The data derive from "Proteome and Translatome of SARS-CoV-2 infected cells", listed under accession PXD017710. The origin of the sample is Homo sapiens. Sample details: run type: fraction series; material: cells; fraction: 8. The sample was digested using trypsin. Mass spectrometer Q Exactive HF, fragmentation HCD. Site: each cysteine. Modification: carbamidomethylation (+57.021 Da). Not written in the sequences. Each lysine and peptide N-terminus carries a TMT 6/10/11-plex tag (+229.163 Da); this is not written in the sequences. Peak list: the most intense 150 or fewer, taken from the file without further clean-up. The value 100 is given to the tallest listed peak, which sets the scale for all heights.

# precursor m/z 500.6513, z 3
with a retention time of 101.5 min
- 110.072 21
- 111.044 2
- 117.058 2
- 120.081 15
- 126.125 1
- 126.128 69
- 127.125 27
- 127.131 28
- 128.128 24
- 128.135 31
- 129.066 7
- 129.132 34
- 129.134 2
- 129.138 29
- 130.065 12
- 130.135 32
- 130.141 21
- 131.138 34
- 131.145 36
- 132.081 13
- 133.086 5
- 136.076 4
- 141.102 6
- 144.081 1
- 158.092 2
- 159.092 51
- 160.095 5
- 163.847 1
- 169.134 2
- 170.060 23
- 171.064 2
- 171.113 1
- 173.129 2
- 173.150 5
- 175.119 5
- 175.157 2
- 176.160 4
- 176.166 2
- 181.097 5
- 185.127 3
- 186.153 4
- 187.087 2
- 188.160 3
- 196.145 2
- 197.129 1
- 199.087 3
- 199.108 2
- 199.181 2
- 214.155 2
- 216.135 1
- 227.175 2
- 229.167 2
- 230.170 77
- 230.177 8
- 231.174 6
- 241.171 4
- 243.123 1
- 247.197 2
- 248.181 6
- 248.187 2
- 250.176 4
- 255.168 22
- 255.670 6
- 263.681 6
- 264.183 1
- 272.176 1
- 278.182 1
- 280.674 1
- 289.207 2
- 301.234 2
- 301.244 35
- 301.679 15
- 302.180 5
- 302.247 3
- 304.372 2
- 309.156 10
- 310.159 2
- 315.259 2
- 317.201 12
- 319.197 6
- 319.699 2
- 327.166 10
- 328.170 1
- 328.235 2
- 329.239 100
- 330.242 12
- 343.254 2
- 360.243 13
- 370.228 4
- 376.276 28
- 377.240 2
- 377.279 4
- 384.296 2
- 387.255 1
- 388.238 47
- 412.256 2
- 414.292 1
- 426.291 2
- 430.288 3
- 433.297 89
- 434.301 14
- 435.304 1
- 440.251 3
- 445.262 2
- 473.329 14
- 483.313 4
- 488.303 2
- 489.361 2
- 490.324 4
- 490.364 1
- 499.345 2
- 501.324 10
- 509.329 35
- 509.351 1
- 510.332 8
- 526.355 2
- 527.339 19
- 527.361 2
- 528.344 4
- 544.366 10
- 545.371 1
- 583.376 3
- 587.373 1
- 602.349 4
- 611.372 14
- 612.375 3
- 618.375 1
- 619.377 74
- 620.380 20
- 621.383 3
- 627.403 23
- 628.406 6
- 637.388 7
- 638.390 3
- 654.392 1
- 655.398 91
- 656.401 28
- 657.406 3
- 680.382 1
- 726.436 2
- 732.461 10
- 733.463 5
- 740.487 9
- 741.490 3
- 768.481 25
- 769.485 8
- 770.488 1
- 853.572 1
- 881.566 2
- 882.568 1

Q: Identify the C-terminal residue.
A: Lysine, symbol K.

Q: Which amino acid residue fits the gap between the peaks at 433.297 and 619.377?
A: Gap of 186.080 observed, consistent with residue mass 186.079 for tryptophan (W).

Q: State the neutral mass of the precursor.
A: Computed: 1498.932 Da. Method: (m/z − 1.00728) × 3.

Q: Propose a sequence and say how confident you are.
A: VPTQIIWGK - 99%

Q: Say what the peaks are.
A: [(376.276, "y1"), (433.297, "y2"), (619.377, "y3"), (732.461, "y4"), (329.239, "b1"), (426.291, "b2"), (527.339, "b3"), (655.398, "b4"), (768.481, "b5"), (881.566, "b6"), (602.349, "y3-NH3"), (301.679, "y3-NH3 2+"), (509.329, "b3-H2O"), (637.388, "b4-H2O"), (301.244, "a1"), (627.403, "a4"), (740.487, "a5"), (853.572, "a6"), (171.113, "internal PT-CO"), (181.097, "internal PT-H2O"), (199.108, "internal PT"), (199.181, "internal II-CO"), (227.175, "internal II"), (309.156, "internal PTQ-H2O"), (327.166, "internal PTQ"), (440.251, "internal PTQI"), (159.092, "imm. W"), (230.170, "tag ion"), (126.125, "tag reporter"), (126.128, "tag reporter"), (127.125, "tag reporter"), (127.131, "tag reporter"), (128.128, "tag reporter"), (128.135, "tag reporter"), (129.132, "tag reporter"), (129.134, "tag reporter"), (129.138, "tag reporter"), (130.135, "tag reporter"), (130.141, "tag reporter"), (131.138, "tag reporter"), (131.145, "tag reporter"), (160.095, "imm. W M+1"), (231.174, "tag ion M+1"), (302.180, "y3-NH3 2+ M+1"), (302.247, "a1 M+1"), (310.159, "internal PTQ-H2O M+1"), (328.170, "internal PTQ M+1"), (330.242, "b1 M+1"), (377.279, "y1 M+1"), (434.301, "y2 M+1"), (435.304, "y2 M+2"), (510.332, "b3-H2O M+1"), (528.344, "b3 M+1"), (620.380, "y3 M+1"), (621.383, "y3 M+2"), (628.406, "a4 M+1"), (638.390, "b4-H2O M+1"), (656.401, "b4 M+1"), (657.406, "b4 M+2"), (733.463, "y4 M+1"), (741.490, "a5 M+1"), (769.485, "b5 M+1"), (770.488, "b5 M+2"), (882.568, "b6 M+1")]

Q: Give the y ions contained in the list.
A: y1, y2, y3 and y4.